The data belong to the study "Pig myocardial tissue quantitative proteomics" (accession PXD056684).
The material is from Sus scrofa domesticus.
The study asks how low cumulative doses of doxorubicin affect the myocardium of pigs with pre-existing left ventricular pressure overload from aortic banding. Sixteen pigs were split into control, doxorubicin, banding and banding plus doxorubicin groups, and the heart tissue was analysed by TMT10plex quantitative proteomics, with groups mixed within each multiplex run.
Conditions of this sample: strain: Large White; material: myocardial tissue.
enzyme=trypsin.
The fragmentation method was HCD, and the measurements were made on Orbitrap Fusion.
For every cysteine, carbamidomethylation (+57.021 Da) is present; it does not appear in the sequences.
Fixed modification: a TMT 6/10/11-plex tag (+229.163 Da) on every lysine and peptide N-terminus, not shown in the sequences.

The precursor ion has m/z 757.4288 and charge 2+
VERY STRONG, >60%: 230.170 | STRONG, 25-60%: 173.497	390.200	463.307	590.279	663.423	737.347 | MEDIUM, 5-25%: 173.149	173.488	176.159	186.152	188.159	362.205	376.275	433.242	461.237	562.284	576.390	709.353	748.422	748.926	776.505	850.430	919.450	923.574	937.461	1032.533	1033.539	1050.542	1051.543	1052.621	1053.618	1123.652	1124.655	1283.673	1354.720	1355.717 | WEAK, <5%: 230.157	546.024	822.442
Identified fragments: 230.170 [whole tag] | 590.279 [b3] | 737.347 [b4] | 390.200 [b1] | 663.423 [y4] | 463.307 [y2] | 850.430 [b5] | 376.275 [y1] | 362.205 [a1] | 937.461 [b6] | 923.574 [y6] | 776.505 [y5] | 576.390 [y3] | 461.237 [b2] | 562.284 [a3] | 1124.655 [y8 iso1] | 709.353 [a4] | 433.242 [a2] | 1053.618 [y7 iso1] | 1033.539 [b7-H2O iso1] | 1123.652 [y8] | 1032.533 [b7-H2O] | 1051.543 [b7 iso1] | 1052.621 [y7] | 919.450 [b6-H2O] | 1050.542 [b7] | 822.442 [a5]
Match: CAEFLSLSK selected as M+1
Confidence: high
Competing matches: none
Modified residues: only the fixed ones | Formula: C62[13C]8H115N13[15N]2O19S | Precursor neutral mass: 1512.843 Da (M+1 peak) | Residues the ladder does not order: none